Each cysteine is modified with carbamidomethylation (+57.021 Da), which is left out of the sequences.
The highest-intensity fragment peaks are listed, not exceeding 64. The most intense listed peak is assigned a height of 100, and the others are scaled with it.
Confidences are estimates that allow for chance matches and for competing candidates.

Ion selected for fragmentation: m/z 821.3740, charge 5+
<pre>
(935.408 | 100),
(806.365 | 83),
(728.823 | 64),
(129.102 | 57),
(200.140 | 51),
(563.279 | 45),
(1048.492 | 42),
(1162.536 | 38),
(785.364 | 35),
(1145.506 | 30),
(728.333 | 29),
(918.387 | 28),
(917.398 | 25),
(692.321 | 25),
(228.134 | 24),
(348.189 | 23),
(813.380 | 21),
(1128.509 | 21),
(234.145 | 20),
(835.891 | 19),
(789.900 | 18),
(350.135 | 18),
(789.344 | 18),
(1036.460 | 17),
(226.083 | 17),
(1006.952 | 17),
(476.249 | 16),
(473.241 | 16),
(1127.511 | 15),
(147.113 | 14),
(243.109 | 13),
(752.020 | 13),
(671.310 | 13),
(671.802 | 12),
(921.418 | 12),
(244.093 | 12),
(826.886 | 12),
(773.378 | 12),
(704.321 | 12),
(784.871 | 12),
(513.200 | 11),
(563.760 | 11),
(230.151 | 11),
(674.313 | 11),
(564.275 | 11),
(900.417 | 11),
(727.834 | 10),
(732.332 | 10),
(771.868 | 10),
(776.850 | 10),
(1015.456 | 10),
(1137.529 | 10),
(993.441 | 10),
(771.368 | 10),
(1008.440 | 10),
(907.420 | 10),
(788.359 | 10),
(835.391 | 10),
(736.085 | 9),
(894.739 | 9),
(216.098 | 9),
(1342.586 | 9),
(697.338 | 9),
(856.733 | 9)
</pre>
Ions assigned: y1 (147.113), y2 (234.145), y3 (348.189), y4 (476.249), y5 (563.279), y6 (692.321), y7 (806.365), y8 (935.408), y9 (1048.492), y10 (1162.536), b2 (228.134), b7 (773.378), b10++ (563.760), b12 (1342.586), b12++ (671.802), b13++ (728.823), b14++ (785.364), b15++ (835.891), b17++ (921.418), b19++ (1015.456), b25+++ (900.417), y1-H2O (129.102), y6-H2O (674.313), y7-H2O (788.359), y7-NH3 (789.344), y8-H2O (917.398), y8-NH3 (918.387), y10-NH3 (1145.506), b14-NH3++ (776.850), b15-H2O++ (826.886), b19-NH3++ (1006.952), a2 (200.140), internal-NT (216.098), internal-EN-H2O (226.083), internal-TK (230.151), internal-NQ (243.109), internal-EN (244.093), y5 13C (564.275)
Putative peptide: NLKNTSN(deam)HTN(deam)SENLTGNSTKNPSENNQNLENESQNSK
Reliability: uncertain
Lower-ranked matches: NLKN(deam)TSNHTN(deam)SENLTGNSTKNPSENNQNLENESQNSK (outside chance); N(deam)LKNTSNHTN(deam)SENLTGNSTKNPSENNQNLENESQNSK (outside chance); NLKN(deam)TSN(deam)HTNSENLTGNSTKNPSENNQNLENESQNSK (outside chance)

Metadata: Sampled organism(s): Borreliella burgdorferi.